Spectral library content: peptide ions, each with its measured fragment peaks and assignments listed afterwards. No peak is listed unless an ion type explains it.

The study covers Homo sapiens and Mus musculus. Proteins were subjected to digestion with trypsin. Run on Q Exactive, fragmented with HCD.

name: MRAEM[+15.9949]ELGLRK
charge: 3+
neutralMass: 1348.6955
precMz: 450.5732
msms:
  102.055: 35  # imm(E)
  104.053: 11  # imm(M)
  112.087: 3  # imm(R-NH3)
  129.102: 100  # y1-H2O+
  130.087: 18  # y1-NH3+
  147.113: 21  # y1+
  237.162: 6  # y4++
  293.704: 9  # y5++
  318.135: 14  # b5++
  382.657: 6  # b6++
  423.236: 12  # y7-NH3++
  429.240: 18  # prec-CH4SO+++
  444.571: 3  # prec-H2O+++
  473.320: 71  # y4+
  488.225: 20  # b4+
  586.405: 15  # y5+
  635.258: 11  # b5+
  700.304: 14  # b6-CH4SO+
  715.443: 6  # y6+
  736.314: 8  # a6+
  764.304: 25  # b6+
Confidence: 98%

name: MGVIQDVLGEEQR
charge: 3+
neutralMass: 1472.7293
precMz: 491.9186
msms:
  102.055: 19  # imm(E)
  104.053: 11  # imm(M)
  112.088: 8  # imm(R-NH3)
  158.092: 4  # y1-NH3+
  175.119: 42  # y1+
  189.070: 5  # b2+
  286.150: 4  # y2-NH3+
  288.138: 24  # b3+
  303.178: 25  # y2+
  357.176: 15  # int(IQD)
  373.225: 4  # a4+
  401.222: 12  # b4+
  432.221: 19  # y3+
  529.284: 4  # b5+
  561.263: 11  # y4+
  601.260: 4  # y5-NH3+
  618.284: 100  # y5+
  644.304: 29  # b6+
  713.363: 4  # y6-H2O+
  731.366: 56  # y6+
  743.376: 7  # b7+
Confidence: 99%

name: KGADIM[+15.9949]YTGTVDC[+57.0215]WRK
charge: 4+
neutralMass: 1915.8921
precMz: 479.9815
msms:
  133.043: 7  # imm(C(cam))
  136.076: 100  # imm(Y)
  147.113: 32  # y1+
  159.092: 9  # imm(W)
  186.124: 8  # b2+
  244.093: 8  # int(GAD)
  257.161: 8  # b3+
  325.165: 12  # y4++
  354.175: 10  # b4-H2O+
  372.187: 23  # b4+
  432.214: 11  # y6++
  457.278: 8  # a5+
  485.273: 66  # b5+
  511.248: 34  # y8++
  552.768: 7  # y9-H2O++
  561.772: 23  # y9++
  568.309: 11  # b6-CH4SO+
  632.307: 18  # b6+
  634.303: 10  # y10-H2O++
  643.302: 14  # y10++
  649.325: 21  # y4+
  764.350: 42  # y5+
  863.416: 15  # y6+
  964.476: 8  # y7+
  1021.494: 15  # y8+
Confidence: 99%

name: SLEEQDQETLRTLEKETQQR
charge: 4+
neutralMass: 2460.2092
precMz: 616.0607
msms:
  173.129: 100  # a2+
  175.119: 10  # y1+
  201.123: 30  # b2+
  395.214: 4  # y6++
  532.284: 8  # y4+
  587.315: 6  # y14+++
  625.659: 5  # y15+++
  644.858: 5  # y10++
  661.328: 14  # y5+
  668.347: 6  # y16+++
  701.395: 5  # y11++
  711.361: 6  # y17+++
  711.691: 8  # y17+++ isotope
  751.918: 13  # y12++
  754.366: 10  # y18+++
  789.420: 11  # y6+
  816.441: 14  # y13++
  816.940: 18  # y13++ isotope
  880.474: 12  # y14++
  918.466: 8  # y7+
  937.984: 19  # y15++
  1002.012: 10  # y16++
Confidence: 99%

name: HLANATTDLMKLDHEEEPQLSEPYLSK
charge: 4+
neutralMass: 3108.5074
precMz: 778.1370
msms:
  223.156: 49  # a2+
  234.145: 32  # y2+
  251.150: 76  # b2+
  304.176: 12  # y5++
  339.204: 12  # int(PQL)
  347.228: 15  # y3+
  507.270: 17  # b5+
  555.281: 13  # int(PQLSE)
  564.283: 18  # b15+++
  572.801: 14  # y10-NH3++
  581.314: 67  # y10++
  607.355: 75  # y5+
  650.307: 36  # b17+++
  682.658: 18  # b18+++
  719.358: 13  # y6-NH3+
  725.345: 25  # b19+++
  736.384: 43  # y6+
  773.882: 20  # prec-NH3++++
  823.422: 100  # y7+
  824.406: 70  # b8+
  845.907: 13  # b15++
  910.441: 18  # b16++
  936.505: 67  # y8+
  965.959: 12  # b17-H2O++
  966.452: 16  # b17-NH3++
  974.960: 79  # b17++
  1021.524: 13  # y17++
  1047.537: 21  # y9-NH3+
  1064.574: 17  # y9+
  1068.508: 17  # b10+
  1087.525: 23  # b19++
  1144.580: 12  # y10-NH3+
  1161.617: 56  # y10+
  1401.713: 13  # y12-H2O+
Confidence: 99%